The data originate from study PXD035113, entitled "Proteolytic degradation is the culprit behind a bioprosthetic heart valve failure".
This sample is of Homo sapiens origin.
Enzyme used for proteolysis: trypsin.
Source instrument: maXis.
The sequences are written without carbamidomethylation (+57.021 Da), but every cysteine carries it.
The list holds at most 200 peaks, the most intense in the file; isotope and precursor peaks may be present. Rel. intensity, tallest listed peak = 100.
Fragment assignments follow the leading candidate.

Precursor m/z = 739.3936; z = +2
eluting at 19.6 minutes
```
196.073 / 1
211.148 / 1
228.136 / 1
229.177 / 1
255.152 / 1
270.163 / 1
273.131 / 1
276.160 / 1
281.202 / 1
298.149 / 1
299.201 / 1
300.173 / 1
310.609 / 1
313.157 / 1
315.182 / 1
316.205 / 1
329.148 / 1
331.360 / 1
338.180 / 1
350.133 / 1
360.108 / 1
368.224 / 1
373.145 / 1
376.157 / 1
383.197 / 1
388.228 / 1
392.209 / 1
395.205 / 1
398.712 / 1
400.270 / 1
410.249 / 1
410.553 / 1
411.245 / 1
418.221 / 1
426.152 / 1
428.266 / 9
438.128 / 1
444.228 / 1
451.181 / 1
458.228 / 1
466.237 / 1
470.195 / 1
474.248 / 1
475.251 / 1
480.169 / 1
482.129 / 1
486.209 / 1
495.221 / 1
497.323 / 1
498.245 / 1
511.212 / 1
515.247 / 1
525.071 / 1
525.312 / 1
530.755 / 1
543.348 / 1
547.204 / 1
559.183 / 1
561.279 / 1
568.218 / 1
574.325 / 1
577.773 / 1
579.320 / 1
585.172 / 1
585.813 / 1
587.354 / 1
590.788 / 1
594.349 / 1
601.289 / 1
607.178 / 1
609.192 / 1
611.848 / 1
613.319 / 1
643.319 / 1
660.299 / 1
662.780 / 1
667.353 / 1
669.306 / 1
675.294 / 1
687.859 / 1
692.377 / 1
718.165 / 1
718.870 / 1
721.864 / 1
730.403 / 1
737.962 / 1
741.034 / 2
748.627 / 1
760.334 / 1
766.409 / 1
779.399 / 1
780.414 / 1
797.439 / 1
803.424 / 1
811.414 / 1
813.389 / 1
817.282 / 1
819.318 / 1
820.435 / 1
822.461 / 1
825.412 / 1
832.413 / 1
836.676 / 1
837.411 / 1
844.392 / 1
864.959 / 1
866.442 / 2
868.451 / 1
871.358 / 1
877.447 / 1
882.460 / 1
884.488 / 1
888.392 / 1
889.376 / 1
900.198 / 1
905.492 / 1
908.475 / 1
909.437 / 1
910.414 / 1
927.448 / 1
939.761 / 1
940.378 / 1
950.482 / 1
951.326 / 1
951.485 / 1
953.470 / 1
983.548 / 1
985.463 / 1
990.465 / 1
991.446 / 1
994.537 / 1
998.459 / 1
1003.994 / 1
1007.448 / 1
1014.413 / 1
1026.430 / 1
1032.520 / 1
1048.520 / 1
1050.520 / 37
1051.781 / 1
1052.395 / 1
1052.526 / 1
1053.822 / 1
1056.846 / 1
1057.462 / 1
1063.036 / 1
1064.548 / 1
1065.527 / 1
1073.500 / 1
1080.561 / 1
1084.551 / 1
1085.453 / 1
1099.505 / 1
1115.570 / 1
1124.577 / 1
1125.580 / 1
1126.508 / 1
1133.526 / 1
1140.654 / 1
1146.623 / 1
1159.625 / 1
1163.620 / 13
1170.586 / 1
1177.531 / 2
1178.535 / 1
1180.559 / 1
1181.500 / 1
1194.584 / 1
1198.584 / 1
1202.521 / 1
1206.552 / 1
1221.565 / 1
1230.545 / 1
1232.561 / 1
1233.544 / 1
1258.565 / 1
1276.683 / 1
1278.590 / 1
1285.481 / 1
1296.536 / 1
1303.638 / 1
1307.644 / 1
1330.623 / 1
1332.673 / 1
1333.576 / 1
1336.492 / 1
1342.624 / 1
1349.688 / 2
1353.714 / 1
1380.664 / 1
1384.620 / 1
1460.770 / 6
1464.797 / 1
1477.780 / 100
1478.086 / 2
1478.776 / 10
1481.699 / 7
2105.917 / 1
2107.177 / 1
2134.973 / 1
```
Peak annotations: 338.18 y2 | 395.21 y3 | 692.38 y6 | 779.40 y7 | 866.44 y8 | 953.47 y9 | 1050.52 y10 | 1163.62 y11 | 1349.69 y12 | 315.18 b2 | 428.27 b3 | 525.31 b4 | 1032.52 y10-H2O | 1332.67 y12-NH3 | 410.25 b3-H2O | 411.25 b3-NH3 | 594.35 b5-H2O | 400.27 a3 | 497.32 a4 | 730.40 precursor-H2O^2 | 1477.78 precursor | 1478.78 precursor+i
Top candidate: KWLPSSSPVTGYR
Confidence in the match: 90%
Chemical formula: C68H104N18O19 | Bond coverage: 9 of 12 | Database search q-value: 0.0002 | Observed mass: 1476.773 Da